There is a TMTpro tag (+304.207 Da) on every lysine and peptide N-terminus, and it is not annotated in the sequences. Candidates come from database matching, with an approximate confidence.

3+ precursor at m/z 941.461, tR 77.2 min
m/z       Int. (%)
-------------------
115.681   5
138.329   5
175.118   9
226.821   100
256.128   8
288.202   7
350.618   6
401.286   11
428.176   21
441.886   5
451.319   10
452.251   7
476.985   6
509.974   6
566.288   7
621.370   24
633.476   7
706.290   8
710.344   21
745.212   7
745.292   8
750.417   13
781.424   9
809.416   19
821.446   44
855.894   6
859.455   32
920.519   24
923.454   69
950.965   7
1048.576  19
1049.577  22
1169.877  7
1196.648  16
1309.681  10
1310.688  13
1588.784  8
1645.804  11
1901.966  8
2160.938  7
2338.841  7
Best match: M(ox)GGGSVNPGTGDYNFQVAEGYIIR, very strong
Modified residues: oxidation on M1
Theoretical neutral mass: 2821.3666 Da
Cleavages seen: 14 of 23
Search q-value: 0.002
Protein match: Putative Zn-dependent protease (tldD, Q6MPA1)
Protein positions: 373-396
Taxon: Bdellovibrio bacteriovorus
Order taken from the database: G4-S5, P8-Y13, N14-F15, G20-Y21
Peak annotations: 175.12 y1, 288.20 y2, 401.29 y3, 621.37 y5, 750.42 y6, 821.45 y7, 920.52 y8, 1048.58 y9, 1309.68 y11, 452.25 b1, 566.29 b3, 710.34 b5, 809.42 b6, 923.45 b7, 859.46 b7-CH4SO, 256.13 int(PGT), 428.18 int(PGTGD), 1049.58 y9 iso1, 1310.69 y11 iso1

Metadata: Peptides were generated by digestion with trypsin. Acquisition instrument: Orbitrap Fusion Lumos.